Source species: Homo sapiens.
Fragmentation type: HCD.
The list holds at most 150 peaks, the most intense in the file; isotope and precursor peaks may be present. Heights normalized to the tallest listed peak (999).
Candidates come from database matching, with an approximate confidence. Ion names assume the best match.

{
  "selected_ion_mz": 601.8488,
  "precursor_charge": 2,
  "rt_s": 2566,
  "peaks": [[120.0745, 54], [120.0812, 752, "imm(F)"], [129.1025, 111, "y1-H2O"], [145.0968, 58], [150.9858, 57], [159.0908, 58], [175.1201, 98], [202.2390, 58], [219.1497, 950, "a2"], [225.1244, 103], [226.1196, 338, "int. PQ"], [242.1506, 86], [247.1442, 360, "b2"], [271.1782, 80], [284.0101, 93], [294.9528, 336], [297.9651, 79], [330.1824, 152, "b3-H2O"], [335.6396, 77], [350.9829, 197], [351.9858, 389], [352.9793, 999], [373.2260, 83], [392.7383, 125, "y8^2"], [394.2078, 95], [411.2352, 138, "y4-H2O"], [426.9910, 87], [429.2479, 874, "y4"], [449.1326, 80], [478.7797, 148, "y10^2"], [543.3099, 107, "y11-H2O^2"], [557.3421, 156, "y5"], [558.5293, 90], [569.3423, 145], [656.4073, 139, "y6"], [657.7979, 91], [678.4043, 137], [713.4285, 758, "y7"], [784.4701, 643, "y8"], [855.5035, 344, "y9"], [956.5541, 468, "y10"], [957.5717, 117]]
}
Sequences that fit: {"VFTAAGVKPQGK": 0.99}
Modified residues: none | Chemical formula: C55H91N15O15 | Error: +0.9 ppm | Protein match: Bifunctional polynucleotide phosphatase/kinase (PNKP, Q96T60) | Organism: Homo sapiens | Measured neutral mass: 1201.683 Da